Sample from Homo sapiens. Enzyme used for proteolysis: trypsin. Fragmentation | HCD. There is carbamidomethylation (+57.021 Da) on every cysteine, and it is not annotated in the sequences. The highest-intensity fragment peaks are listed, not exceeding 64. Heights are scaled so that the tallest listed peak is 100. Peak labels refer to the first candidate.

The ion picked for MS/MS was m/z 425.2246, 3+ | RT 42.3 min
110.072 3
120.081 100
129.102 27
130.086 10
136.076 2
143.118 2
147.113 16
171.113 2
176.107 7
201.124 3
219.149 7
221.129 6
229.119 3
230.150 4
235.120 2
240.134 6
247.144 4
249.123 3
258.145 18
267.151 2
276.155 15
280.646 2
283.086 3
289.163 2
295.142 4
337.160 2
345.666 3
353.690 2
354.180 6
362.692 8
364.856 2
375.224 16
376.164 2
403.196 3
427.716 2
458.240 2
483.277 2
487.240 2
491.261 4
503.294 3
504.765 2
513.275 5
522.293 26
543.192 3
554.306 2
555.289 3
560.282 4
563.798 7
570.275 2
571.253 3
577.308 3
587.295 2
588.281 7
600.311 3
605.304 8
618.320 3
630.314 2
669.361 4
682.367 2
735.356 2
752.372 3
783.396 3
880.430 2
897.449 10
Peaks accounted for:
147.113	y1 +K
276.155	y2 +E
375.224	y3 +V
522.293	y4 +F
669.361	y5 +F
897.449	y7 +NN
513.275	y8++ +K
563.798	y9++ +T
249.123	b2 +FT
491.261	b4 +KN
605.304	b5 +N
752.372	b6 +F
129.102	y1-H2O
130.086	y1-NH3
258.145	y2-H2O
504.765	y8-NH3++
555.289	y9-NH3++
587.295	b5-H2O
588.281	b5-NH3
221.129	a2
577.308	a5
201.124	internal-VE-CO
219.149	internal-FV-CO
229.119	internal-VE
230.150	internal-TK
247.144	internal-FV
267.151	internal-FF-CO
295.142	internal-FF
376.164	internal-NNF
120.081	imm. F
Potential peptides:
* FTKNNFFVEK 0.99
PTMs: none; Formula: C61H88N14O16; Calculated monoisotopic mass: 1272.6503 Da; Error: +1.3 ppm; Backbone bonds with an ion: 9 of 9; Source protein: Ubiquitin carboxyl-terminal hydrolase 39 (USP39, Q53GS9); Residues: 457-466; Organism: Homo sapiens